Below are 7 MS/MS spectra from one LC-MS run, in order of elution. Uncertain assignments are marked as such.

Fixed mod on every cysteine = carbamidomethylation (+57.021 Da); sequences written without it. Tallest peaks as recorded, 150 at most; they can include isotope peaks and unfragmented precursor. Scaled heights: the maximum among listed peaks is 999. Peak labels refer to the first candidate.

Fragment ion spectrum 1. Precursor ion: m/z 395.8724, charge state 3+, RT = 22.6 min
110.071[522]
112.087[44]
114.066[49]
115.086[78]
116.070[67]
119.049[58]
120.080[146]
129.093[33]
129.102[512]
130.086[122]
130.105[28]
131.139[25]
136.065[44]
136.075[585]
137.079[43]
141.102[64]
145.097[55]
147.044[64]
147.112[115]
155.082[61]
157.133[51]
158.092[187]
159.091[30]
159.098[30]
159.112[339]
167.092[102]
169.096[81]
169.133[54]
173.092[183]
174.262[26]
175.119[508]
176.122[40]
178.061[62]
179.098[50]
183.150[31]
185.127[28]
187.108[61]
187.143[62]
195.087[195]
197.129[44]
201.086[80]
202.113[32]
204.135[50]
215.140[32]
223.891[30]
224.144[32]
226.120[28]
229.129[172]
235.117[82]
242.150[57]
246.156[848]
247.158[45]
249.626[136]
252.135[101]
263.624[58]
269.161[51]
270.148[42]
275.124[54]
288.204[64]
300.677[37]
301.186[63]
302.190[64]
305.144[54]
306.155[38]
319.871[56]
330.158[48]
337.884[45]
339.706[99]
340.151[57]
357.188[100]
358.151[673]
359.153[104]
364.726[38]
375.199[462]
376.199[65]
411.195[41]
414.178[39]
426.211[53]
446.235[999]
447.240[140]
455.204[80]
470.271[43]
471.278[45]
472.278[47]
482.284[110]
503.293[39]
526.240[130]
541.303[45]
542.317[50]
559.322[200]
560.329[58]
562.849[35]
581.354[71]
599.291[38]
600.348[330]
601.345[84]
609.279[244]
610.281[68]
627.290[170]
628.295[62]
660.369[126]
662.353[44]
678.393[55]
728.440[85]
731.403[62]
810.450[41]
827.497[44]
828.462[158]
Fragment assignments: no assignments
Possible sequences: no peptide assigned

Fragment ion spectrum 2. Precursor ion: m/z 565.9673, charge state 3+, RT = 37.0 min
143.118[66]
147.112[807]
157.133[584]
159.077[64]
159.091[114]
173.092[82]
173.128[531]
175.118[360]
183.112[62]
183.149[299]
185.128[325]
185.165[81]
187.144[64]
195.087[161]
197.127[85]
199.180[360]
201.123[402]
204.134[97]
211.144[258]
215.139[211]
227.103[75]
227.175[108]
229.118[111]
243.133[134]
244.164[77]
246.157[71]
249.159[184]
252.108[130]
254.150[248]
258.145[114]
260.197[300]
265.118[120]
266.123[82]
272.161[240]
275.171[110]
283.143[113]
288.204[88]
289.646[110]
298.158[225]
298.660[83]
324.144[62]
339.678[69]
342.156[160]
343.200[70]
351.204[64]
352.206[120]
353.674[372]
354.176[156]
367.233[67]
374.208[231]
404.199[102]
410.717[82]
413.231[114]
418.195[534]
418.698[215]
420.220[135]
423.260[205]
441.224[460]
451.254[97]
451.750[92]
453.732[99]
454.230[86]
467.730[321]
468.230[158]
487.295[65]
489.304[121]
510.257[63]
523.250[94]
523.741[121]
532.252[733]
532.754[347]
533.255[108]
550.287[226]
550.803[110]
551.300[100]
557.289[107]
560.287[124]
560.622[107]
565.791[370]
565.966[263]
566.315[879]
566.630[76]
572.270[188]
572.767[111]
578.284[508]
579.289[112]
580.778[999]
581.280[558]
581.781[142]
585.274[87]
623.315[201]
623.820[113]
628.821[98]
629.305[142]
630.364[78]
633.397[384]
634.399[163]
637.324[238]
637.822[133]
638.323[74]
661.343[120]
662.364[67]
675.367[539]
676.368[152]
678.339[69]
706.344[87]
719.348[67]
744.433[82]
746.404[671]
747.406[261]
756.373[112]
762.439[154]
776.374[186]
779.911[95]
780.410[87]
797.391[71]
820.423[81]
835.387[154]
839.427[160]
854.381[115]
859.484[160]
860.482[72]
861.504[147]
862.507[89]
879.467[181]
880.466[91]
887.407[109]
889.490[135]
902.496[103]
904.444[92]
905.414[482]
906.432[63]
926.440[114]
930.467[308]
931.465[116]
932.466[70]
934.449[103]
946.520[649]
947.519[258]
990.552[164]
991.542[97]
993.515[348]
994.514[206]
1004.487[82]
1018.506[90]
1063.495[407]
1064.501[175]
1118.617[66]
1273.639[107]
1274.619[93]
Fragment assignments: no assignments
Possible sequences: unassigned

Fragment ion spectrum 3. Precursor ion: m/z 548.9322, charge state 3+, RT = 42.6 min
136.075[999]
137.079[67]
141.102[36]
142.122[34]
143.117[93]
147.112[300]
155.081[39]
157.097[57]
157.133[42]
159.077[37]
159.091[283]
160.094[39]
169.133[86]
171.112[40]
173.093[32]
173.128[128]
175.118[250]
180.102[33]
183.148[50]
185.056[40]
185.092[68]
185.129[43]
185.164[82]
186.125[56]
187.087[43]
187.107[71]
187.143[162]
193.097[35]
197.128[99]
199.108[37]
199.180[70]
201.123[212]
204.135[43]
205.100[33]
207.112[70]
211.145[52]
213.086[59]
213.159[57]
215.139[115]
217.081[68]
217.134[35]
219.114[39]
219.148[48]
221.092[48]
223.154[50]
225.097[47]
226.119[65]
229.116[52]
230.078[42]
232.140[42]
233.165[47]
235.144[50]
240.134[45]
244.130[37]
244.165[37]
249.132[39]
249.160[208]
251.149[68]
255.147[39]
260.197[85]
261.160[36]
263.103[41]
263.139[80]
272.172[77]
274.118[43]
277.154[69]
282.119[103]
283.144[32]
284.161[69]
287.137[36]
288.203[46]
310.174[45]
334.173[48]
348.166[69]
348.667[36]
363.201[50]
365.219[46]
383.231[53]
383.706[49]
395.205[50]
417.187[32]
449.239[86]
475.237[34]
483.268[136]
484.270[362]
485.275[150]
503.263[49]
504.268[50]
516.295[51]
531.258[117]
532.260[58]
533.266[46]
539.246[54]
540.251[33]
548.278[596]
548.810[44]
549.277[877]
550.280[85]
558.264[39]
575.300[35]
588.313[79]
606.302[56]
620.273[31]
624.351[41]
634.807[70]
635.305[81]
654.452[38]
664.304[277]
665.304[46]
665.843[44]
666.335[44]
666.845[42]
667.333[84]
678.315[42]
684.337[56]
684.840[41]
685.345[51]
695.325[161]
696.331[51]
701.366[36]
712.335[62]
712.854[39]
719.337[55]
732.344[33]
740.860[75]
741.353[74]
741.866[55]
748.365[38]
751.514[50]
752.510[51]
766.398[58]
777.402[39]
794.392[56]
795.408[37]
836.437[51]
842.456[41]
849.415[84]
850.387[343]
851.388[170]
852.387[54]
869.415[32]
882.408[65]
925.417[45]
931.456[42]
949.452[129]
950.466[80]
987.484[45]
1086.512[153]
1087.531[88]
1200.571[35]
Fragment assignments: 175.118 y1, 363.201 y3, 664.304 y5, 850.387 y6, 949.452 y7, 1086.512 y8, 475.237 y11^3, 740.860 y12^2, 221.092 b2, 558.264 b5, 695.325 b6, 348.166 b6^2, 794.392 b7, 732.344 y12-NH3^2, 539.246 b9-H2O^2, 193.097 a2, 667.333 a6, 766.398 a7, 282.119 internal GSH, 395.205 internal GSHL, 136.075 immonium Y, 159.091 immonium W, 137.079 immonium Y 13C, 160.094 immonium W 13C, 348.667 b6^2 13C, 665.304 y5 13C, 696.331 b6 13C, 851.388 y6 13C, 852.387 y6 13C2
Possible sequences:
#1 YGSHLHVWDWTSR with an M+1 precursor (very high, 99%)
Modifications: none

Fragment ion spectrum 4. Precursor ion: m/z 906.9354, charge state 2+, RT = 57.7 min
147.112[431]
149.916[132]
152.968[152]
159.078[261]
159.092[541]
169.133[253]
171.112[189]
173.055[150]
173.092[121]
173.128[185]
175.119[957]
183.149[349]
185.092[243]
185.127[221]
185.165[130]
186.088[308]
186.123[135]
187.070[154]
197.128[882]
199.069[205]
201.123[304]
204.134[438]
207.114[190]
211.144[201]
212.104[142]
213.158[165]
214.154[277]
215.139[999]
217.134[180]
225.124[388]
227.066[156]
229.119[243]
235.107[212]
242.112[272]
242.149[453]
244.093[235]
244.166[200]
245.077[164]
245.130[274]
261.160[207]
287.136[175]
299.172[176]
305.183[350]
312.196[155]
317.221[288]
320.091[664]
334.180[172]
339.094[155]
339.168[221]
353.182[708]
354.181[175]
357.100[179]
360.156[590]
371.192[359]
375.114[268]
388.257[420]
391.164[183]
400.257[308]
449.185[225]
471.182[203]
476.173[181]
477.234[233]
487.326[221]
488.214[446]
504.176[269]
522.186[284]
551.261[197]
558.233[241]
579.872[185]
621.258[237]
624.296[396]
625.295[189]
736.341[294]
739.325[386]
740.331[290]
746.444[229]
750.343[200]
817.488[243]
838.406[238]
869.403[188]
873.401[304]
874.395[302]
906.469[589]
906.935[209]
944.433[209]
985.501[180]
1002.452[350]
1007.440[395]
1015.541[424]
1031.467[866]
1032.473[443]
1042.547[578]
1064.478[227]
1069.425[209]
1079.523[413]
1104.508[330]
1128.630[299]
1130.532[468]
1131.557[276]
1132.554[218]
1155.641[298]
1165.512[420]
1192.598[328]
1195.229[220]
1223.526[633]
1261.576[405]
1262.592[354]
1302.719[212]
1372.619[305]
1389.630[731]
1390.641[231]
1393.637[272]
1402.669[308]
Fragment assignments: 147.112 y1, 204.134 y2, 317.221 y3, 388.257 y4, 487.326 y5, 746.444 y8, 817.488 y9, 1079.523 y11, 173.055 b2, 375.114 b4, 522.186 b5, 621.258 b6, 186.123 y2-H2O, 1015.541 y11-CH4SO, 1128.630 y12-CH4SO, 357.100 b4-H2O, 504.176 b5-H2O, 906.935 parent^2
Possible sequences:
#1 N[Deamidated]GDSFVLDM[Oxidation]ATSAVALGK (high, 90%)
Modifications: deamidation on N1 and oxidation on M9

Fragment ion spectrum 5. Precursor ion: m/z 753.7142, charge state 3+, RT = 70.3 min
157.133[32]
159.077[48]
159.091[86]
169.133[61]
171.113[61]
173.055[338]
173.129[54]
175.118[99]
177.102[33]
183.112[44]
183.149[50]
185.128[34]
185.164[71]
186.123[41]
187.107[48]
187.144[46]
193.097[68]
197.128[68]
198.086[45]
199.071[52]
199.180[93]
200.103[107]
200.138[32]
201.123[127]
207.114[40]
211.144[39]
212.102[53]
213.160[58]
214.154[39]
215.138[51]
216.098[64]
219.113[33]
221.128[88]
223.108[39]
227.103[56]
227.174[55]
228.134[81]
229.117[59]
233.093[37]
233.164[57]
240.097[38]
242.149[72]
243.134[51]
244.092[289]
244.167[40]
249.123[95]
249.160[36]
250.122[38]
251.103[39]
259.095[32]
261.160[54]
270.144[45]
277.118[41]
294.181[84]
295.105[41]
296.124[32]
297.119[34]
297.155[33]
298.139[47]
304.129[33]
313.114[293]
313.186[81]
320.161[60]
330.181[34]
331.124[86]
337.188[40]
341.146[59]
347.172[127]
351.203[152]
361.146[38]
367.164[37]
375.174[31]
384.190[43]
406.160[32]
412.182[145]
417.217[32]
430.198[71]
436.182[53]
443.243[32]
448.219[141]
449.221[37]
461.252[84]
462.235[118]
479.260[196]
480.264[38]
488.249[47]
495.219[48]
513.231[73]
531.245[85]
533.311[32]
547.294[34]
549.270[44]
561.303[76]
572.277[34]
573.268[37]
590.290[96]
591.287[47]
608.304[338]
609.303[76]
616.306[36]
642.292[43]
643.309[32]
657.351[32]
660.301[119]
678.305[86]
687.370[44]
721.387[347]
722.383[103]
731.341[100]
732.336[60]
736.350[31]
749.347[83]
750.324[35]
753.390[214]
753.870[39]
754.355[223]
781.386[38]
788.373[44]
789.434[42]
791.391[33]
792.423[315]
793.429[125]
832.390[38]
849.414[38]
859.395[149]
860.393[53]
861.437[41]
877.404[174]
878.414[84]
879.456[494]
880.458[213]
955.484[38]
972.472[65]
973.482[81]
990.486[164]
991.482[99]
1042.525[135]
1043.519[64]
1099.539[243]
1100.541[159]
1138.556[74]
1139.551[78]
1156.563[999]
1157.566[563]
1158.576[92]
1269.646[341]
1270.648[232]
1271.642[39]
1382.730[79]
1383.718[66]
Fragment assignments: no assignments
Possible sequences: not identified

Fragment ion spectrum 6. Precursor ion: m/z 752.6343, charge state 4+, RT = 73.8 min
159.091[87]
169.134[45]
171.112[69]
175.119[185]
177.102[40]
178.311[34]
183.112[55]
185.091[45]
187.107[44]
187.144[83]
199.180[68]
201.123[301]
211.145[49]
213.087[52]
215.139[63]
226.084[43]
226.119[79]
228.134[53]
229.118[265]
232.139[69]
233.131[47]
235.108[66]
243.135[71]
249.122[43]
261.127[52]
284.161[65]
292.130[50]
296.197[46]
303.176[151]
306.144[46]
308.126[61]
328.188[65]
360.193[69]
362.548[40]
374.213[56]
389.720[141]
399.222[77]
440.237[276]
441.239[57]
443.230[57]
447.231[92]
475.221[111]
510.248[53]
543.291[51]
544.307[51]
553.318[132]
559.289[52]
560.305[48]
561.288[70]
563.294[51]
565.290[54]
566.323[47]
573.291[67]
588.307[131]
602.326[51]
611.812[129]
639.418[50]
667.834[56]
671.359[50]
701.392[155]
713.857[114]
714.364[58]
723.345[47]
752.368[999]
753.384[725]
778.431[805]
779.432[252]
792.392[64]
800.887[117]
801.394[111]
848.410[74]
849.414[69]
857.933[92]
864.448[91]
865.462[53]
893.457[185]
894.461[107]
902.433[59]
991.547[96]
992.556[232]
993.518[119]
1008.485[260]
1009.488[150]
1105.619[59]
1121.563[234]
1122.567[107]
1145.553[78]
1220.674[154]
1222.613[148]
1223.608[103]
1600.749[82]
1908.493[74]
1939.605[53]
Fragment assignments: no assignments
Possible sequences: no confident match

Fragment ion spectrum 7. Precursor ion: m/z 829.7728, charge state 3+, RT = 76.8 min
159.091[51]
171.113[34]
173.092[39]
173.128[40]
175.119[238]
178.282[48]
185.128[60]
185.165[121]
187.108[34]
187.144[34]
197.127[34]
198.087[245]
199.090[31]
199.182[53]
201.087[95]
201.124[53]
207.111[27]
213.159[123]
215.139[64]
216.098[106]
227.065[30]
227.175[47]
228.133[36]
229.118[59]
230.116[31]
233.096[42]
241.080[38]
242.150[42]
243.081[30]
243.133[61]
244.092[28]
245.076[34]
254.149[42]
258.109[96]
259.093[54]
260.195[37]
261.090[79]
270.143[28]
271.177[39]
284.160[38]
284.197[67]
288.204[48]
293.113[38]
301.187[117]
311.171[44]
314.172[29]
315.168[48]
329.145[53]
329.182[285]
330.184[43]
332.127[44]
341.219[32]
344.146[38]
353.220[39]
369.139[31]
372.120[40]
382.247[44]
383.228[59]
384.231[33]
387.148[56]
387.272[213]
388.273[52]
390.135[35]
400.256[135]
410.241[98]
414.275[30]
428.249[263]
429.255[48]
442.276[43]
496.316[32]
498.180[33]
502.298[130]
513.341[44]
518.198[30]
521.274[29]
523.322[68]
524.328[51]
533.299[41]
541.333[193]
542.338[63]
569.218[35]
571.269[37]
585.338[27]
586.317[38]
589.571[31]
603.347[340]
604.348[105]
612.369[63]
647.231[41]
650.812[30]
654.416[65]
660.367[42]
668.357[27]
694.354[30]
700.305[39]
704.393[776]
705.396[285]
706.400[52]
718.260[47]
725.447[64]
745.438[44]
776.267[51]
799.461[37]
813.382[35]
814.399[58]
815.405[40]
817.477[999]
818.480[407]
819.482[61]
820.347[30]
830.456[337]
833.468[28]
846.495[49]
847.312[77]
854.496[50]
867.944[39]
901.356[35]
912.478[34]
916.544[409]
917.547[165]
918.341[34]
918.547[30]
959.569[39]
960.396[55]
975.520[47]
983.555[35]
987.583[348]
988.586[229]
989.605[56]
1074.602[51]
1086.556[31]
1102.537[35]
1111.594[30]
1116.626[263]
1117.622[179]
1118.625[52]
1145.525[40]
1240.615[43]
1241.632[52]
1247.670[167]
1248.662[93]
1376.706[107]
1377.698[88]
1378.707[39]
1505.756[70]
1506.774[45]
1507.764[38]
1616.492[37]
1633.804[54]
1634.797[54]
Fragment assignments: 175.119 y1, 288.204 y2, 387.272 y3, 502.298 y4, 1247.670 y11, 1376.706 y12, 1505.756 y13, 1633.804 y15, 216.098 b3, 329.182 b4, 428.249 b5, 541.333 b6, 654.416 b7, 725.447 b8, 854.496 b9, 1111.594 b12, 271.177 y2-NH3, 198.087 b3-H2O, 311.171 b4-H2O, 410.241 b5-H2O, 523.322 b6-H2O, 301.187 a4, 400.256 a5, 513.341 a6, 258.109 internal AEG, 284.197 internal ALV, 314.172 internal LAE, 329.145 internal AEGA, 387.148 internal EGAE, 199.090 b3-H2O 13C, 330.184 b4 13C, 388.273 y3 13C, 429.255 b5 13C, 542.338 b6 13C, 1248.662 y11 13C, 1634.797 y15 13C
Possible sequences:
#1 GSALVILAEGAEEM[Oxidation]E[Methyl]AVITADVLR (moderate, 70%)
#2 GSALVILAEGAEEM[Oxidation]E[Methyl]AVIATDVLR (very low, 5%)
Two adjacent residues could be the other way round.

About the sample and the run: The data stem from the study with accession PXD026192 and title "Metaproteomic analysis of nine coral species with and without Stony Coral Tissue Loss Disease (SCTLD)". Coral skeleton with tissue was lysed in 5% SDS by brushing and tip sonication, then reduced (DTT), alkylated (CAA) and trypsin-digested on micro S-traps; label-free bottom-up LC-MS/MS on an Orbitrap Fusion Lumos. Sample conditions: organism: Meandrina meandrites; material: coral nubbin (tissue with skeleton). Enzyme used for proteolysis: trypsin. The peptides were measured on Orbitrap Fusion Lumos.